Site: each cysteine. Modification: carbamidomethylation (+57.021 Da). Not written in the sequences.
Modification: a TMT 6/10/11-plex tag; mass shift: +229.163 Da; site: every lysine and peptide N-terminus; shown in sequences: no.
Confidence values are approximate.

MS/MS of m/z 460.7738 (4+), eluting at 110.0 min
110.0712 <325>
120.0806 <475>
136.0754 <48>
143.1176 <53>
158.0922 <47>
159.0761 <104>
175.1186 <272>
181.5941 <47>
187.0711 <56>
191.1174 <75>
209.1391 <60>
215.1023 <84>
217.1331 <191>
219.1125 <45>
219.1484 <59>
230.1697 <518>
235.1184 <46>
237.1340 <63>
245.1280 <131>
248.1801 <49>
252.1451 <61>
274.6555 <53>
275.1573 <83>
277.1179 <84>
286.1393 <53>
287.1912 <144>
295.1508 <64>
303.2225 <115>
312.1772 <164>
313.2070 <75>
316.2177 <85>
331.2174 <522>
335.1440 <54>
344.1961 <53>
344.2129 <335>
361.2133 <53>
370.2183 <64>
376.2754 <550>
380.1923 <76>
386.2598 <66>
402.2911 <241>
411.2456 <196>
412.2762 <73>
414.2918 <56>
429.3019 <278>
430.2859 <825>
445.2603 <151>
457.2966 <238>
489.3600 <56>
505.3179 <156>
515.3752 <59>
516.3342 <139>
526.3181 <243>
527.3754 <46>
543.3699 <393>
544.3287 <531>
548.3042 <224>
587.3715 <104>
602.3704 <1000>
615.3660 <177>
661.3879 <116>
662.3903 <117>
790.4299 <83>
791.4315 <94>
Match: TVLPFVNTHPEK - very strong, 99%
Elemental formula: C80[13C]8H140N18[15N]2O22 | Calculated mass: 1839.0660 Da | Error: +0.0 ppm | Explained intensity: 52% | Backbone bonds with an ion: 7 of 11 | Neutral mass: 1839.066 Da | Residues the ladder does not order: P4-T8
Peak assignments:
* 376.2754 = y1 +K
* 505.3179 = y2 +E
* 602.3704 = y3 +P
* 370.2183 = y4(2+) +H
* 331.2174 = b1 +T
* 430.2859 = b2 +V
* 543.3699 = b3 +L
* 361.2133 = y4-H2O(2+)
* 412.2762 = b2-H2O
* 303.2225 = a1
* 402.2911 = a2
* 515.3752 = a3
* 217.1331 = int PF-CO
* 235.1184 = int HP
* 245.1280 = int PF
* 344.1961 = int PFV
* 110.0712 = imm(H)
* 120.0806 = imm(F)
* 230.1697 = whole tag
Probable co-eluting peptide: GGLSAVDAFEIHVHR/4 at m/z 460.00, with y1 175.1186, y2 312.1772, b2 344.2129, y3 411.2456, b3 457.2966, b4 544.3287, y4 548.3042, b5 615.3660, y5 661.3879, y6 790.4299

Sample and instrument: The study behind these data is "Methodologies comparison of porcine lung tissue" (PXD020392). Sampled organism(s): Sus scrofa domesticus. Experimental condition: material: lung tissue; tmt mix: control and hydrogen sulfide inhalation lung samples; fraction: fraction 4. Proteolysis was carried out with trypsin. Fragmentation by HCD; spectra measured on Orbitrap Fusion Lumos.